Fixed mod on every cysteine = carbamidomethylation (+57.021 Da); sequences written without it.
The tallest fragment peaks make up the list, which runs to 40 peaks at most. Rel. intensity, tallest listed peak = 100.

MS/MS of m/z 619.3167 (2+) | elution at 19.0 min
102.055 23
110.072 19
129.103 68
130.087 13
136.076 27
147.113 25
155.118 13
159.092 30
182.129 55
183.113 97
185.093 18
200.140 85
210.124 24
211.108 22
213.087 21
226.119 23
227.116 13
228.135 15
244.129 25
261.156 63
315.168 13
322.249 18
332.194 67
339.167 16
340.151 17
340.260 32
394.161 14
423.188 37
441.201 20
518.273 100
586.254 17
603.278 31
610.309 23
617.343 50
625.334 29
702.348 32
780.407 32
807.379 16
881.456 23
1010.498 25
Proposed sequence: QVETYVWANK
Estimated confidence: 99%
Alternatives: none in contention
Modified residues: none
Chemical formula: C57H84N14O17
Theoretical neutral mass: 1236.6139 Da
Intensity explained: 69%
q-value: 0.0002
Labelled peaks: 102.055 immonium E; 129.103 y1-H2O; 130.087 y1-NH3; 136.076 immonium Y; 147.113 y1; 159.092 immonium W; 200.140 a2; 210.124 b2-H2O; 211.108 b2-NH3; 228.135 b2; 244.129 y2-NH3; 261.156 y2; 315.168 y3-NH3; 332.194 y3; 339.167 b3-H2O; 340.151 b3-NH3; 394.161 int ETY; 441.201 b4-NH3; 518.273 y4; 603.278 b5-H2O; 610.309 prec-H2O 2+; 617.343 y5; 702.348 b6-H2O; 780.407 y6; 881.456 y7; 1010.498 y8

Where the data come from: The sample under study is from Arabidopsis thaliana. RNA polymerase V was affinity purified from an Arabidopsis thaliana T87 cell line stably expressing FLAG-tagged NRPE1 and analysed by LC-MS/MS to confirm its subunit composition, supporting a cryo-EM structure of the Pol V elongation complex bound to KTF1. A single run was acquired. Recorded for this sample: strain: T87 cell line; material: cultured cells; genotype: stably expressing 3xFLAG-10xHis-NRPE1 and GFP; extract: anti-FLAG affinity purified Pol V complex; medium: JPL3 medium. The digesting enzyme was trypsin. Instrument: Q Exactive; fragmentation: HCD.